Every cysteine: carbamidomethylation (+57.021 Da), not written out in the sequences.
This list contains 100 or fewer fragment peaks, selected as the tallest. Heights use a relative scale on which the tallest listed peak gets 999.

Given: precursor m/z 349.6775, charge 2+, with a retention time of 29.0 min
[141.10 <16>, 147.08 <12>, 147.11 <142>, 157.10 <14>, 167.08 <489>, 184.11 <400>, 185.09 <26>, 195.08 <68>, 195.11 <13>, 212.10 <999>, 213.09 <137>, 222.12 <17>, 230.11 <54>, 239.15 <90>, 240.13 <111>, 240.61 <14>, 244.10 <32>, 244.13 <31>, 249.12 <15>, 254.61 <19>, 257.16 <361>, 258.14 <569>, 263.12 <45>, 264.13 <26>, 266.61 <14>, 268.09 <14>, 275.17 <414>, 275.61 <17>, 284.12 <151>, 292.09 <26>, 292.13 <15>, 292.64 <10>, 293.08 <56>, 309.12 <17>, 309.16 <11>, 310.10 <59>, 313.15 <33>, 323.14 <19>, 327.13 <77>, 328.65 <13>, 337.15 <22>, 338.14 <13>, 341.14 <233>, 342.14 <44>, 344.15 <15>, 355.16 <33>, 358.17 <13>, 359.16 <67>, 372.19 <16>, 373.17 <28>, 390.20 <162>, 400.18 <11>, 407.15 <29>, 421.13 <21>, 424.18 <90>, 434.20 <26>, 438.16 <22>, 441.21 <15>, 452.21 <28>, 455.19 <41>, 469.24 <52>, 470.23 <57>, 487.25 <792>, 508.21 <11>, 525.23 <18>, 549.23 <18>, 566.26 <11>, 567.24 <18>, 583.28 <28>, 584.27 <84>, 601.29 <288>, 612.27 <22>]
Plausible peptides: not identified
Neutral mass: 697.340 Da

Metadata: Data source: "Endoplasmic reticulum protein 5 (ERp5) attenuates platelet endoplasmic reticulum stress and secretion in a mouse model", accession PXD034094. Sample origin: Mus musculus. Conditions of this sample: genotype: wild type; material: platelet releasate; treatment: thrombin 0.5 U/ml; time: 5 min; sex: male. enzyme=trypsin. Fragmentation was carried out by HCD, with Q Exactive HF as the instrument.